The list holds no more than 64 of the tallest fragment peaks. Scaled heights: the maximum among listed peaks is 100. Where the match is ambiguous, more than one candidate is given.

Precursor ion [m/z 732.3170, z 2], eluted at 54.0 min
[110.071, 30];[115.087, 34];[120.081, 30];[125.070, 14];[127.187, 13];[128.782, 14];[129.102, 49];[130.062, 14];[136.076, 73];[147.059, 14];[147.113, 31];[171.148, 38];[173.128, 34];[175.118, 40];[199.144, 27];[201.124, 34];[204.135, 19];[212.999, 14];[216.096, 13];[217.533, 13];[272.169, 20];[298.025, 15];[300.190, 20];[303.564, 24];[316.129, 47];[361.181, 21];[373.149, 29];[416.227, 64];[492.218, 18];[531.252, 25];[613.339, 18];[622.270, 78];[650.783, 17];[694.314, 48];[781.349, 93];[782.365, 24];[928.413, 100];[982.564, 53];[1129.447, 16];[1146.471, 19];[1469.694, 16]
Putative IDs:
1. YGPW(diox)FSYDGSPR (90%)
Formula: C68H86N16O21
Calculated mass: 1462.6153 Da
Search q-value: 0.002
Organism: Bos taurus
Observed mass: 1462.619 Da
Order taken from the database: G9-S10
What each peak is: immonium F (120.081), immonium Y (136.076), y1 (175.118), y2 (272.169), int PW(diox) (316.129), int GPW(diox) (373.149), y4 (416.227), y5 (531.252), y10^2 (622.270), y11^2 (650.783), y6 (694.314), y7 (781.349), y8 (928.413), y9-NH3 (1129.447), y9 (1146.471)

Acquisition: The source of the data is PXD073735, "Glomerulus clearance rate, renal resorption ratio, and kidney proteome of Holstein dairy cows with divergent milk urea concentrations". The sample comes from Bos taurus. Recorded for this sample: strain: German Holstein; material: kidney cortex and medulla; medium: total mixed ration, 15% crude protein. The digesting enzyme was trypsin. Measured on Q Exactive HF.